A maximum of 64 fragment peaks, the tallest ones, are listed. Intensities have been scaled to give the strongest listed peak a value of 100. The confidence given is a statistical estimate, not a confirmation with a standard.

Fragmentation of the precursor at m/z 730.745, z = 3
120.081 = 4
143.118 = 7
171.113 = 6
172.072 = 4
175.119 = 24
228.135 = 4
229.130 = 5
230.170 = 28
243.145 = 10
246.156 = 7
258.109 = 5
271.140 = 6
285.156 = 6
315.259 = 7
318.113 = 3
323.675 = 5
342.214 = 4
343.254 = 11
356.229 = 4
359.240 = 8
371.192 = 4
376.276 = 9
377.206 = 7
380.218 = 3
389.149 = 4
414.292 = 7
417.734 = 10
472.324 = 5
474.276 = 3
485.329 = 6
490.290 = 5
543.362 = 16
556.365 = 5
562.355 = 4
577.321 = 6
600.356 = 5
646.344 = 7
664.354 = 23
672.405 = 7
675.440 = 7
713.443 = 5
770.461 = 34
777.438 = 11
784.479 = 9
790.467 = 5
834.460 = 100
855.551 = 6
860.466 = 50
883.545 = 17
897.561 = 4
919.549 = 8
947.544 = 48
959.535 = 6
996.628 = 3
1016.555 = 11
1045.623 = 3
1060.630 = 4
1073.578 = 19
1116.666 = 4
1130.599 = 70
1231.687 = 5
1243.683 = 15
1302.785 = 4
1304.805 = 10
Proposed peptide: [TMT6plex]-M[Oxidation]ISSLGIIGGGVMGEALLAR
How sure: 99%
Calculated monoisotopic mass: 2189.2115 Da
Explained intensity: 81%
Cleavages seen: 18 of 19
Order not fixed by the main ion series: M13-G14
Ion assignments: 175.119 y1, 246.156 y2, 359.240 y3, 472.324 y4, 543.362 y5, 672.405 y6, 860.466 y8, 959.535 y9, 1016.555 y10, 1073.578 y11, 1130.599 y12, 1243.683 y13, 377.206 b1, 490.290 b2, 577.321 b3, 664.354 b4, 777.438 b5, 834.460 b6, 947.544 b7, 1060.630 b8, 1231.687 b11, 229.130 y2-NH3, 342.214 y3-NH3, 600.356 b4-CH4SO, 646.344 b4-H2O, 713.443 b5-CH4SO, 770.461 b6-CH4SO, 883.545 b7-CH4SO, 996.628 b8-CH4SO, 919.549 a7, 143.118 internal LG-CO, 171.113 internal LG, 172.072 internal GGG, 228.135 internal IGG, 258.109 internal GEA, 271.140 internal GGGV, 285.156 internal IGGG, 318.113 internal MGE, 371.192 internal GEAL, 389.149 internal MGEA, 230.170 cleaved tag

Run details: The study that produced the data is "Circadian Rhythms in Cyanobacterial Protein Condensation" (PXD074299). Species sampled: Synechococcus elongatus PCC 7942 = FACHB-805. Experimental condition: strain: PCC 7942; time: dusk; extract: insoluble pellet fraction. Proteins were subjected to digestion with trypsin. Acquired on Orbitrap Fusion Lumos with HCD.